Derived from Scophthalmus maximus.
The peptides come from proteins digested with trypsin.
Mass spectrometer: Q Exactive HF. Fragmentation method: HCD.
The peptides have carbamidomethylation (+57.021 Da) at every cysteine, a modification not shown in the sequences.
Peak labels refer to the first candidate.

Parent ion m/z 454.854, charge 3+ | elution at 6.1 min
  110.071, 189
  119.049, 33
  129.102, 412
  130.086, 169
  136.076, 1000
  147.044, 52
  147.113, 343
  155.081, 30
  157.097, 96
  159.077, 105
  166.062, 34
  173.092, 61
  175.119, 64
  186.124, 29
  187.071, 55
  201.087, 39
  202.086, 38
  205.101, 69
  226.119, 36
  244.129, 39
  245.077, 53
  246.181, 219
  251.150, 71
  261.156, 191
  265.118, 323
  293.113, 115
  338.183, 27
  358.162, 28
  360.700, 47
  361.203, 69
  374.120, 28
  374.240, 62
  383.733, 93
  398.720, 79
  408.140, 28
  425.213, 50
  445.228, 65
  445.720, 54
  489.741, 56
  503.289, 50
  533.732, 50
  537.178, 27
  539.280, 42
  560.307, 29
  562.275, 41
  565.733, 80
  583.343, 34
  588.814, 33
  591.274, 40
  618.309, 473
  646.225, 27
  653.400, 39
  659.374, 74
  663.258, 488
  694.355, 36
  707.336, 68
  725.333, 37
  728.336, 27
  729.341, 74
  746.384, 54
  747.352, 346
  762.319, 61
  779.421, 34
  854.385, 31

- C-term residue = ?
  R, arginine.

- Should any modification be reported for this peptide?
  Yes, list oxidation on M3.

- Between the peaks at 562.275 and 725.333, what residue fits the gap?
  Gap 163.058: tyrosine (Y), residue mass 163.063.

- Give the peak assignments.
  175.119 y1+ +R, 338.183 y2+ +Y, 425.213 y3+ +S, 562.275 y4+ +H, 725.333 y5+ +Y, 854.385 y6+ +E, 565.733 y8++ +M(ox)E, 533.732 y8-CH4SO++, 205.101 a2+, 110.071 imm H, 136.076 imm Y

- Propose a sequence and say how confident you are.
  TMM(ox)EEYHSYR (98%)
Probably mixed in: YEDEINK/2 at m/z 455.71, with 147.113 y1+, 261.156 y2+, 293.113 b2+, 374.240 y3+, 408.140 b3+, 618.309 y5+, 747.352 y6+